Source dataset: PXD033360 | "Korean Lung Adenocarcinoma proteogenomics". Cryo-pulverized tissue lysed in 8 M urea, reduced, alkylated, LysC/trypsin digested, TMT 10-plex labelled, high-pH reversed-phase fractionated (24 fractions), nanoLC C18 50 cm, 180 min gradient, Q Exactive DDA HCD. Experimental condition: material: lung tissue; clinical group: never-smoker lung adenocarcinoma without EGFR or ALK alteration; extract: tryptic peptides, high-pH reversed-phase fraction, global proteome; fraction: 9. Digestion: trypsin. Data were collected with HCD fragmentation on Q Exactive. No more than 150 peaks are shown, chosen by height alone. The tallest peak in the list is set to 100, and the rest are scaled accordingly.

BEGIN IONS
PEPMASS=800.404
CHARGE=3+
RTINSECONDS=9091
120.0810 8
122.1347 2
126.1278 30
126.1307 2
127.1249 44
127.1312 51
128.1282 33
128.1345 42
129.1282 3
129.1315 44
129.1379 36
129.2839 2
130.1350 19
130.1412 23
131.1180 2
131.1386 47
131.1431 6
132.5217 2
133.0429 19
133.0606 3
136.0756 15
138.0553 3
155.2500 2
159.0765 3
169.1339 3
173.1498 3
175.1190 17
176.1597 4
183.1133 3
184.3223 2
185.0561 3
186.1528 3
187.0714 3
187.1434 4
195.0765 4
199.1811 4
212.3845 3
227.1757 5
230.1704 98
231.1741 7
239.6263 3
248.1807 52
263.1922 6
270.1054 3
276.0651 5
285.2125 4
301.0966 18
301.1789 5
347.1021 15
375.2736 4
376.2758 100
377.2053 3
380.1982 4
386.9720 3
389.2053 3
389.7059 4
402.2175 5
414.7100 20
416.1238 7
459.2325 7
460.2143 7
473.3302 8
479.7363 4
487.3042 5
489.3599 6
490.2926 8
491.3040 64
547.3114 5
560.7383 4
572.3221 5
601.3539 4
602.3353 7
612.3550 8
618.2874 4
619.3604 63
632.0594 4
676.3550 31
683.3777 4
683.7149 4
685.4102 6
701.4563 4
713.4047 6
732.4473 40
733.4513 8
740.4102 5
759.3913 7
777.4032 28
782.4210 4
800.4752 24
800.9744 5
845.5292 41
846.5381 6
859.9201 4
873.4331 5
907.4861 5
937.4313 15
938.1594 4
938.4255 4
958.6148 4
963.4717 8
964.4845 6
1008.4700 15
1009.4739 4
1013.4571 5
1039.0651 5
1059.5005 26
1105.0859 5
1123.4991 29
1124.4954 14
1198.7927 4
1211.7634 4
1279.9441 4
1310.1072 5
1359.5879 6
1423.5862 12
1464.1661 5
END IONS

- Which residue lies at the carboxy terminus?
  Lysine (K).

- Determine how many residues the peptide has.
  Number of residues: 17.

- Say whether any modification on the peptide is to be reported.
  Yes; a TMT 6/10/11-plex tag on the N-terminus, oxidation on M1, carbamidomethylation on C6, carbamidomethylation on C9 and a TMT 6/10/11-plex tag on K17.

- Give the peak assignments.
  y1 +K(tmt)	376.28
y2 +D	491.30
y3 +Q	619.36
y4 +L	732.45
y5 +L	845.53
y6 +I	958.61
b1 +(tmt)-M(ox)	377.21
b2 +L	490.29
b3 +G	547.31
b4 +E	676.36
b5 +T	777.40
b6 +C(cam)	937.43
b7 +A	1008.47
b8 +D	1123.50
y3-H2O	601.35
y3-NH3	602.34
y3-H2O++	301.18
b4-CH4SO	612.36
b5-CH4SO	713.40
b5-H2O	759.39
b6-CH4SO	873.43
b8-CH4SO	1059.50
b11-H2O	1423.59
int. GT	159.08
int. GE	187.07
int. IL-CO	199.18
int. IL	227.18
int. DC(cam)	276.07
int. C(cam)AD	347.10
immonium C(cam)	133.04
intact tag	230.17
tag reporter	126.13
tag reporter	126.13
tag reporter	127.12
tag reporter	127.13
tag reporter	128.13
tag reporter	128.13
tag reporter	129.13
tag reporter	129.13
tag reporter	129.14
tag reporter	130.14
tag reporter	130.14
tag reporter	131.14
tag reporter	131.14
intact tag iso1	231.17
y4 iso1	733.45
y5 iso1	846.54
b7 iso1	1009.47
b8 iso1	1124.50

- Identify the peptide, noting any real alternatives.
  1) (tmt)-M(ox)LGETC(cam)ADC(cam)GTILLQDK(tmt) (99%)

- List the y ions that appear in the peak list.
  y1, y2, y3, y4, y5 and y6.